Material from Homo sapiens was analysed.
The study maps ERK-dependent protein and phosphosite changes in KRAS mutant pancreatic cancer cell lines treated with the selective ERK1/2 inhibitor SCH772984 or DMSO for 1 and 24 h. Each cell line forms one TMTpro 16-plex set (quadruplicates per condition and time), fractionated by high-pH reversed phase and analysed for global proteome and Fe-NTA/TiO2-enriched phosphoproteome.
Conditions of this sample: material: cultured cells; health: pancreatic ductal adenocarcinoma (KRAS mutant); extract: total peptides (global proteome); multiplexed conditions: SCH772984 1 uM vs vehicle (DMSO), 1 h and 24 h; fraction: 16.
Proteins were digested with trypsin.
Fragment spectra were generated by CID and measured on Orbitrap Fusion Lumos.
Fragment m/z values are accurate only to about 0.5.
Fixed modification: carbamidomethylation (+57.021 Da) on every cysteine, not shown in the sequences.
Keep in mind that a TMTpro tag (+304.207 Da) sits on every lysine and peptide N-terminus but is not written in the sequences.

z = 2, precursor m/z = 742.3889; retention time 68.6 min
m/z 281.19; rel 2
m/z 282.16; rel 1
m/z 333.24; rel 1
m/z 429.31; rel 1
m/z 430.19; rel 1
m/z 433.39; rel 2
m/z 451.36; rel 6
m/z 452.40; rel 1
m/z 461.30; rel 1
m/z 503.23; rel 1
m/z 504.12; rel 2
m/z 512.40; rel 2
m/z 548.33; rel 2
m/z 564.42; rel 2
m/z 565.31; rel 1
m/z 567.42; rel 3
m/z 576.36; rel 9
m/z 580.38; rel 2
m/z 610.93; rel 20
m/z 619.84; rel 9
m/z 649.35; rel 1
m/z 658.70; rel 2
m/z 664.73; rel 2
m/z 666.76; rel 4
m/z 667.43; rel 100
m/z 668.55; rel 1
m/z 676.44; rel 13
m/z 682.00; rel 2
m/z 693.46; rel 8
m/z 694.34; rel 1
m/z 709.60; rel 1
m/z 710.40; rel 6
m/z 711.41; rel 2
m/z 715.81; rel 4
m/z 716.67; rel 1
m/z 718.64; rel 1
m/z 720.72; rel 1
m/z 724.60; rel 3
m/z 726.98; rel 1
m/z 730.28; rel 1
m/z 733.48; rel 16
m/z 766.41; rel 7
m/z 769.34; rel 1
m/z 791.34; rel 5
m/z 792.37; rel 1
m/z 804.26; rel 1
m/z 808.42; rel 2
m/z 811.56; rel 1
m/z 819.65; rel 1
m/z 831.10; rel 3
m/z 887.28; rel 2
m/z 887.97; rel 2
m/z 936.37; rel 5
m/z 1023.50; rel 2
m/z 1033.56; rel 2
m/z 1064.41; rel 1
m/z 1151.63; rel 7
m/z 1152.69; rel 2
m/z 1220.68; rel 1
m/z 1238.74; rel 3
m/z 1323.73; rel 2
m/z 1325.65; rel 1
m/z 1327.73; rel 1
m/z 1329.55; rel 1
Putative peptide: GAFIDQSQSLN
Chance of being right: 99%
Modified residues: only the fixed ones
Molecular formula: C58[13C]7H103N15[15N]2O22
Precursor error: -0.4 ppm
Intensity explained: 23%
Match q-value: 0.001
Termini: one end was not made by the enzyme
Stretches of unproven order: G1-I4, L10-N11
Matched peaks: 548.33 [y5], 676.44 [y6], 693.46 [b4], 694.34 [b4 isotope], 733.48 [precursor-H2O^2+], 791.34 [y7], 792.37 [y7 isotope], 936.37 [b6], 1023.50 [b7], 1033.56 [y9-H2O], 1151.63 [b8], 1152.69 [b8 isotope], 1238.74 [b9]